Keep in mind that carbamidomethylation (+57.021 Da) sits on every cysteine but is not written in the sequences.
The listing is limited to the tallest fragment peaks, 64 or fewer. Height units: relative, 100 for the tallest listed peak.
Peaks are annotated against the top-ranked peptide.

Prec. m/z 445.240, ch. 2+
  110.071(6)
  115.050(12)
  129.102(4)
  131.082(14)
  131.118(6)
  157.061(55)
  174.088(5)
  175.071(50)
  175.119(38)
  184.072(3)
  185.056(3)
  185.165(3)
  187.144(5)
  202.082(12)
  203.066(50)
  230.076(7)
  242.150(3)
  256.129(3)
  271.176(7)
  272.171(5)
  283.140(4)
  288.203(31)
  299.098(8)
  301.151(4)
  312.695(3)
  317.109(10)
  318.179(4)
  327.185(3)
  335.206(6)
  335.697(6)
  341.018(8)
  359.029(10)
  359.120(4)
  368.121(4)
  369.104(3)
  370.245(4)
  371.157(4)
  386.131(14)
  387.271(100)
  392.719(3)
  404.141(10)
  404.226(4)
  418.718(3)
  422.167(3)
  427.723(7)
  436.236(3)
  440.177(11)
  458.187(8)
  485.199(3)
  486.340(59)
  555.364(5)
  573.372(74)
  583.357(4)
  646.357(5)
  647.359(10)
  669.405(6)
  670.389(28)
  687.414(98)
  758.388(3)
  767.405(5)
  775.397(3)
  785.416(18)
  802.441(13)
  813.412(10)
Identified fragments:
m/z 175.119: y1+ +R
m/z 288.203: y2+ +L
m/z 387.271: y3+ +V
m/z 486.340: y4+ +V
m/z 573.372: y5+ +S
m/z 687.414: y6+ +N
m/z 802.441: y7+ +D
m/z 203.066: b2+ +SD
m/z 317.109: b3+ +N
m/z 404.141: b4+ +S
m/z 271.176: y2-NH3+
m/z 370.245: y3-NH3+
m/z 555.364: y5-H2O+
m/z 669.405: y6-H2O+
m/z 670.389: y6-NH3+
m/z 335.206: y6-H2O++
m/z 335.697: y6-NH3++
m/z 785.416: y7-NH3+
m/z 392.719: y7-H2O++
m/z 185.056: b2-H2O+
m/z 299.098: b3-H2O+
m/z 386.131: b4-H2O+
m/z 485.199: b5-H2O+
m/z 175.071: a2+
m/z 436.236: prec-H2O++
m/z 174.088: int NS-CO
m/z 184.072: int NS-H2O
m/z 202.082: int NS
m/z 230.076: int DN
m/z 283.140: int NSV-H2O
m/z 301.151: int NSV
ID: SDNSVVLR - 99%
PTMs: none | Share of listed intensity explained: 74% | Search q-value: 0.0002 | Precursor neutral mass: 888.465 Da

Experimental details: Proteolysis: trypsin. Instrument: Orbitrap Exploris 480 (fragmentation by HCD).